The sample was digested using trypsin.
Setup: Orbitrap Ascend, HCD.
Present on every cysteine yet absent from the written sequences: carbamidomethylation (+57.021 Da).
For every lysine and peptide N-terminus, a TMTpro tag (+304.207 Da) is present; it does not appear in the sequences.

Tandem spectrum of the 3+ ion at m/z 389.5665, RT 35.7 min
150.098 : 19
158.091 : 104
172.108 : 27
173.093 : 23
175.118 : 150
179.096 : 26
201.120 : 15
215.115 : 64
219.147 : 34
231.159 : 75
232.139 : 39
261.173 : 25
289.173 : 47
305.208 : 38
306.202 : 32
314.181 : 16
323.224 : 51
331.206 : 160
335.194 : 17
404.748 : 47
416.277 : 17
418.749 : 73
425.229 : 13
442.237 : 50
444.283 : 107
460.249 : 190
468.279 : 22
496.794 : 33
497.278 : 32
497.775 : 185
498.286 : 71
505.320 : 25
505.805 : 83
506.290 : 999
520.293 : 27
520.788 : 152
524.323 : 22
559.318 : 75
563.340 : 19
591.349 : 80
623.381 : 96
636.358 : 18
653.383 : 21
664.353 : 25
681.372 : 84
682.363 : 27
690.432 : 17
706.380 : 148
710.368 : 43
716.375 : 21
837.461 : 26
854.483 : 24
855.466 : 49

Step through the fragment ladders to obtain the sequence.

The precursor ion (m/z 389.5665, charge 3+) has a neutral mass of 1165.678 Da.

Series: y; read from: C-terminus; start: water plus a proton (19.018):
y1 175.118: +156.100 = R
y2 232.139: +57.021 = G
y3 331.206: +99.067 = V
y4 460.249: +129.043 = E
y5 559.318: +99.069 = V
y6 706.380: +147.062 = F
What is left from the last y ion to MH+: 460.30 = R with the terminal +304.21

For the matched peptide, RFVEVGR, the calculated mass is 1165.689 Da.

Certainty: 99%
Assigned peaks: 158.091 y(1)-NH3 | 175.118 y(1) | 215.115 y(2)-NH3 | 231.159 b(1)++ | 232.139 y(2) | 314.181 y(3)-NH3 | 331.206 y(3) | 418.749 b(4)++ | 442.237 y(4)-H2O | 460.249 y(4) | 468.279 b(5)++ | 496.794 b(6)++ | 559.318 y(5) | 591.349 b(2)-NH3 | 690.432 b(3)-NH3 | 706.380 y(6)